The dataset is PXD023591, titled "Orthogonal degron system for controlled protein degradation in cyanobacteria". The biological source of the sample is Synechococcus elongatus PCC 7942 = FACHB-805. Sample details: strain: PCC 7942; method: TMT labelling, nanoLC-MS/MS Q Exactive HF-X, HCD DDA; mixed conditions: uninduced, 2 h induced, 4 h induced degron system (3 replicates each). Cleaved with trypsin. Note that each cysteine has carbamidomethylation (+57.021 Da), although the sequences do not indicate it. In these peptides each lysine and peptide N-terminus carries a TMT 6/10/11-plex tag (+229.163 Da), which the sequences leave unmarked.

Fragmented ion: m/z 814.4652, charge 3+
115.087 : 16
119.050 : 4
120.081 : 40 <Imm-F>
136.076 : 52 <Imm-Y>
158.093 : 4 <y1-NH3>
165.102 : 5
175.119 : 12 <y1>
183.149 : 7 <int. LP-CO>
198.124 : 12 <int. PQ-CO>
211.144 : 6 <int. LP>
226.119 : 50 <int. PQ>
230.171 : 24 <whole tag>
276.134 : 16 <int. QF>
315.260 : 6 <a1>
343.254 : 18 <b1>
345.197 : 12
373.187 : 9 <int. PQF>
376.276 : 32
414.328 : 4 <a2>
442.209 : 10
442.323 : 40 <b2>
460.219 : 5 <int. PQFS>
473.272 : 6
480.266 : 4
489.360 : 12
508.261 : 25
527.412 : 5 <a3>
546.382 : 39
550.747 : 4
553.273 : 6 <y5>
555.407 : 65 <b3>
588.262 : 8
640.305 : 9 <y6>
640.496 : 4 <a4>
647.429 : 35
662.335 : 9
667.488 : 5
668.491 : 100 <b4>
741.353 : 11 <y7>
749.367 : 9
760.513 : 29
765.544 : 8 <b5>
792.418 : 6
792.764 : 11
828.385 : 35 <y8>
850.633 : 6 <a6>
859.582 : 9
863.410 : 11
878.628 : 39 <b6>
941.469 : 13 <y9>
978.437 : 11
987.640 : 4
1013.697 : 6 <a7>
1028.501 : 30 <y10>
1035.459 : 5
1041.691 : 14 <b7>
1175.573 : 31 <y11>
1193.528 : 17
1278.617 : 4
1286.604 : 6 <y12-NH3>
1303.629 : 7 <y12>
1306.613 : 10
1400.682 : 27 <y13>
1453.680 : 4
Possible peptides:
* LVILPLYPQFSISTSGSSFR, 99%
PTMs: only the fixed ones
Chemical formula: C112[13C]4H182N25[15N]O31
Theoretical neutral mass: 2440.3569 Da
Error: +6.9 ppm
Intensity explained: 67%
Bonds covered: 16 of 19
Source protein: Ferrochelatase (hemH, Q31S00)
Precursor neutral mass: 2440.374 Da
Residues the ladder does not order: G16-F19